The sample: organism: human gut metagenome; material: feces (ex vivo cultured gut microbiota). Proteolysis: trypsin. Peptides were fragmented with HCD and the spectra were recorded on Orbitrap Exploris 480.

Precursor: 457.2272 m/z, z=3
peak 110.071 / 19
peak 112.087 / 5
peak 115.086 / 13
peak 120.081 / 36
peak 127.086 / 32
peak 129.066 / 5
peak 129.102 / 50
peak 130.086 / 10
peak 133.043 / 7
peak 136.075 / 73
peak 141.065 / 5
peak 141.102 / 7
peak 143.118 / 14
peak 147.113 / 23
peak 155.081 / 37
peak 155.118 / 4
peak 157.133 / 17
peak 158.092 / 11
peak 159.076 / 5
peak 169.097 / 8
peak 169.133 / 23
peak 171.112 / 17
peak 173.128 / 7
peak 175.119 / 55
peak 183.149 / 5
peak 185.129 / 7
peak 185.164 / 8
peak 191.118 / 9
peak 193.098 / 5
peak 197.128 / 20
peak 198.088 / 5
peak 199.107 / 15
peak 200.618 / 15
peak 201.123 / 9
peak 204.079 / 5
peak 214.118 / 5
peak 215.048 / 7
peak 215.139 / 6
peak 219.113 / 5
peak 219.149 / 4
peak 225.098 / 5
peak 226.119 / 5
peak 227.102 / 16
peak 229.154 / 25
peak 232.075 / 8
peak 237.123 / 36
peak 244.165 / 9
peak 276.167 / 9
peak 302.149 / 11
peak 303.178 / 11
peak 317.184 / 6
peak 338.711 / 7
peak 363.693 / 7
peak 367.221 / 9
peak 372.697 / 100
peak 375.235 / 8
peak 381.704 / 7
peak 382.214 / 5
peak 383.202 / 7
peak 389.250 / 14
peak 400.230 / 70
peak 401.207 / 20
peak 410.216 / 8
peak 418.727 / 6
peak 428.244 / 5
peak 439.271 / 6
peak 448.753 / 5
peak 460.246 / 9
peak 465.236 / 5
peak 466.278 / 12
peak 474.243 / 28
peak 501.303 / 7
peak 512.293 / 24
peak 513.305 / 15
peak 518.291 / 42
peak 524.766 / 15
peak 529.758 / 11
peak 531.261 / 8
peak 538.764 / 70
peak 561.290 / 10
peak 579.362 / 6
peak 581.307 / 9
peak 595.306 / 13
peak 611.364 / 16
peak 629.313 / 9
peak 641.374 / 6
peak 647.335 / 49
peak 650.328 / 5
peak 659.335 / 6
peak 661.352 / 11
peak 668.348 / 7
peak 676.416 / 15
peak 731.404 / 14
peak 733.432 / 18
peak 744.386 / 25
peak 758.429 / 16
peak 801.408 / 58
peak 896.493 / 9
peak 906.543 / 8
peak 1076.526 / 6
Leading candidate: AC[+57.0215]QNYGPLYKR 0.99
Elemental formula: C60H92N18O17S
Calculated monoisotopic mass: 1368.6609 Da
Mass error: -0.8 ppm
Bond coverage: 7 of 10
Stretches of unproven order: A1-C2, Q3-N4, Y9-K10
Peaks accounted for: y1 175.119, y3 466.278, y4 579.362, y5 676.416, y5²⁺ 338.711, y6 733.432, y6²⁺ 367.221, y7 896.493, y7²⁺ 448.753, b2 232.075, y1-NH3 158.092, y9-NH3²⁺ 561.290, a2 204.079, immonium R-NH3 112.087, immonium C(cam) 133.043, immonium Y 136.075